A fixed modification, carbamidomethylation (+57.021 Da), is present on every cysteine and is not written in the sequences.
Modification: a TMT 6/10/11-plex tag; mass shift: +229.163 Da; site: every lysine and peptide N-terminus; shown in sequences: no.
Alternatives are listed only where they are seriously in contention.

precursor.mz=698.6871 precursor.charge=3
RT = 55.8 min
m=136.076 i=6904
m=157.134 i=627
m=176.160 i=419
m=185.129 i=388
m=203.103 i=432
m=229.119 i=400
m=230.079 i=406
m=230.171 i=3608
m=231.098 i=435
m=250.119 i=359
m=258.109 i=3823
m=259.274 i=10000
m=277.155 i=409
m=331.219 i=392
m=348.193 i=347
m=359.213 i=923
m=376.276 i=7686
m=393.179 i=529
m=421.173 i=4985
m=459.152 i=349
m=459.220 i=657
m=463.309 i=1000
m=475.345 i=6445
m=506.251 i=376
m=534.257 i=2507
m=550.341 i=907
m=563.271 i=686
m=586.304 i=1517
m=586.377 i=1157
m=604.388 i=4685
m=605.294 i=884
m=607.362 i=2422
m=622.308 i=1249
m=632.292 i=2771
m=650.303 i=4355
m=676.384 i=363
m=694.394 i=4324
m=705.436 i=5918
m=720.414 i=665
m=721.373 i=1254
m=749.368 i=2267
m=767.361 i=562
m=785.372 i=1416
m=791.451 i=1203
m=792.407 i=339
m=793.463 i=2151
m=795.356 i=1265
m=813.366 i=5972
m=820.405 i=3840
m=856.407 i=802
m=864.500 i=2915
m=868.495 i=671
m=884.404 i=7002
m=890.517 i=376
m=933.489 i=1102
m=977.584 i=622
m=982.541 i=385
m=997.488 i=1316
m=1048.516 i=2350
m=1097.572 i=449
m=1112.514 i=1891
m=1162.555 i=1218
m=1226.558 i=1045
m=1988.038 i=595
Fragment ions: {"y1": 376.276, "y2": 475.345, "y3": 604.388, "y4": 705.436, "y5": 868.495, "y6": 982.541, "y7": 1097.572, "b1": 359.213, "b2": 506.251, "b3": 563.271, "b4": 650.303, "b5": 813.366, "b6": 884.404, "b7": 997.488, "b8": 1112.514, "b9": 1226.558, "y3-H2O": 586.377, "b4-CH4SO": 586.304, "b4-H2O": 632.292, "b5-CH4SO": 749.368, "b5-H2O": 795.356, "b6-CH4SO": 820.405, "b7-CH4SO": 933.489, "b8-CH4SO": 1048.516, "b9-CH4SO": 1162.555, "a1": 331.219, "a4": 622.308, "a5": 785.372, "a6": 856.407, "internal AL-CO": 157.134, "internal AL": 185.129, "internal TE-CO": 203.103, "internal LD": 229.119, "internal DN": 230.079, "internal TE": 231.098, "internal YAL": 348.193, "immonium Y": 136.076, "cleaved tag": 230.171}
Top candidate: EM[Oxidation]GSYALDNYTEVK, confident
Calculated monoisotopic mass: 2093.0393 Da
Precursor error: +0.1 ppm
Share of listed intensity explained: 65%
Backbone bonds with an ion: 13 of 13
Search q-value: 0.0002
Precursor neutral mass: 2093.039 Da
Residues the ladder does not order: none

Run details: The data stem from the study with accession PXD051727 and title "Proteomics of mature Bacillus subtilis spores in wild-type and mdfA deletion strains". The origin of the sample is Bacillus subtilis PY79. The sample: strain: PY79; material: mature spores; extract: high pH reversed-phase peptide fraction; fraction: 2. The digesting enzyme was trypsin. Mass spectrometer: Orbitrap Fusion.